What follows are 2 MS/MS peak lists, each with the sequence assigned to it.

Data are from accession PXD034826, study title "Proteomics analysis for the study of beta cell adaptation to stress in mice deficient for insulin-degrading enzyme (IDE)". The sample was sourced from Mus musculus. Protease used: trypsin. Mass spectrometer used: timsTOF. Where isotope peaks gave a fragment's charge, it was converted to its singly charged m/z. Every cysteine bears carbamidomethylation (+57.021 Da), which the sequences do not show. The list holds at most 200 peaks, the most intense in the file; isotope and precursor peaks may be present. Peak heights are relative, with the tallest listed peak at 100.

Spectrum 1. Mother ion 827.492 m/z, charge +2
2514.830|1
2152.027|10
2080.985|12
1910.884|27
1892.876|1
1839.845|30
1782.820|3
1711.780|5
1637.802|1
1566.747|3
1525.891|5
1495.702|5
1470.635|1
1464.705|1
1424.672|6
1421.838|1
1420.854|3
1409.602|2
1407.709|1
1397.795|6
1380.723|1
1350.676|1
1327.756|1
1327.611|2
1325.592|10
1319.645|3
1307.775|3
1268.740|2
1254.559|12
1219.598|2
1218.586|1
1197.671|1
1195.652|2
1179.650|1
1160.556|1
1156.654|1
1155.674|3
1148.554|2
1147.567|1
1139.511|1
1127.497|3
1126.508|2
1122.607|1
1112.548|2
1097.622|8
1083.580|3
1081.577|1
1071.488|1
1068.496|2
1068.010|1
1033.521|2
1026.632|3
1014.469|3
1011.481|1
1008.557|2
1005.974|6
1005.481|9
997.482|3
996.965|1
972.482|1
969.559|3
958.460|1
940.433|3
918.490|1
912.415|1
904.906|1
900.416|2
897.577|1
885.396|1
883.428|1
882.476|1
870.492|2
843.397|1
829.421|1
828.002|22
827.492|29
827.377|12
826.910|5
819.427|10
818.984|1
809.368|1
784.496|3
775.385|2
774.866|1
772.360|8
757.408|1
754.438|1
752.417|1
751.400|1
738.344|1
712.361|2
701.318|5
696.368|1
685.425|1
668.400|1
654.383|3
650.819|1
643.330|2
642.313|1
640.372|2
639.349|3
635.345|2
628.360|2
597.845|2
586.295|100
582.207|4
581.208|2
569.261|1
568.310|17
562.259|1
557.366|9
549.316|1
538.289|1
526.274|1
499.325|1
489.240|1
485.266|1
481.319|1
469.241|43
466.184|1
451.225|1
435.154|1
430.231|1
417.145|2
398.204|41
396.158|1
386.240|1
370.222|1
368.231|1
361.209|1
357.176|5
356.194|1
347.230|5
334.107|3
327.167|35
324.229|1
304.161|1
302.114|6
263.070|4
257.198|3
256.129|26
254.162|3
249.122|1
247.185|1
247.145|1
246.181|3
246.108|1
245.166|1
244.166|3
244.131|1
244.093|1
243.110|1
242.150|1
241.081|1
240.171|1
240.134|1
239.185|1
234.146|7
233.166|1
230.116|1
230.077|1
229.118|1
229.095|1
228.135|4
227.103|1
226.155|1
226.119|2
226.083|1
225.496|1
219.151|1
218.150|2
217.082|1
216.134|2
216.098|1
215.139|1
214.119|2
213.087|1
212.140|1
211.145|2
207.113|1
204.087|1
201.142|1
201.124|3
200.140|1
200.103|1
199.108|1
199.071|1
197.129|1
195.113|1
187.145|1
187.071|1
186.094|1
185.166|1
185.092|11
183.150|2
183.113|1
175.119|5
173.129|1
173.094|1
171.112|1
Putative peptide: KKELEEIVQPIISK
Certainty: probable
Alternative assignments: none in contention
Modified residues: none
Observed mass: 1652.969 Da
Labelled peaks: 216.134 (y2-H2O), 234.146 (y2), 239.185 (b2-H2O), 240.171 (b2-NH3), 257.198 (b2), 347.230 (y3), 368.231 (b3-H2O), 386.240 (b3), 481.319 (b4-H2O), 499.325 (b4), 549.316 (b9 2+), 557.366 (y5), 597.845 (b10 2+), 628.360 (b5), 654.383 (b11 2+), 668.400 (y6-NH3), 685.425 (y6), 754.438 (b13 2+), 757.408 (b6), 784.496 (y7), 818.984 (parent-NH3 2+), 827.492 (parent 2+), 828.002 (parent 2+ M+1), 870.492 (b7), 897.577 (y8), 969.559 (b8), 1026.632 (y9), 1097.622 (b9), 1155.674 (y10), 1268.740 (y11), 1307.775 (b11), 1397.795 (y12), 1420.854 (b12), 1525.891 (y13)

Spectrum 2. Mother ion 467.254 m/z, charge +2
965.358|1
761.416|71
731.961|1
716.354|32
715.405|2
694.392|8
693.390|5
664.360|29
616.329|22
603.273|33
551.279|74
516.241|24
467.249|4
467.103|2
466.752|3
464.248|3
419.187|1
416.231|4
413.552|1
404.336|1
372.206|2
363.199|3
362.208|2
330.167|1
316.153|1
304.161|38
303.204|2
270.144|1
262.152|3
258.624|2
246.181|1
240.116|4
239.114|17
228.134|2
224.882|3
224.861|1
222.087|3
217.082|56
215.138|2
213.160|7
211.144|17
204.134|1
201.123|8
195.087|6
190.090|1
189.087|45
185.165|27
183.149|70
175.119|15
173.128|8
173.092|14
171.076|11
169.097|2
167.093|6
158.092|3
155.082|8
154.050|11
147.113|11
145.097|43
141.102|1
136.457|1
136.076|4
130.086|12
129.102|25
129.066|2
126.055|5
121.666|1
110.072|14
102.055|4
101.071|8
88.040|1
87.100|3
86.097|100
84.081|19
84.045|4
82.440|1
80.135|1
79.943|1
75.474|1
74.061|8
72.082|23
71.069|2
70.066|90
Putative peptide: TAPLSTTSR
Certainty: secure
Alternative assignments: none in contention
Modified residues: none
Observed mass: 932.493 Da
Labelled peaks: 70.066 (imm. P), 71.069 (imm. P M+1), 74.061 (a1), 86.097 (imm. L/I), 87.100 (imm. L/I M+1), 141.102 (int AP-CO), 145.097 (a2), 155.082 (b2-H2O), 158.092 (y1-NH3), 169.097 (int AP), 171.076 (int ST-H2O), 173.092 (b2), 173.128 (int LS-CO), 175.119 (y1), 183.149 (int PL-CO), 189.087 (int ST), 190.090 (int ST M+1), 201.123 (int LS), 211.144 (int PL), 262.152 (y2), 270.144 (b3), 363.199 (y3), 372.206 (y7-H2O 2+), 464.248 (y4), 551.279 (y5), 664.360 (y6), 761.416 (y7)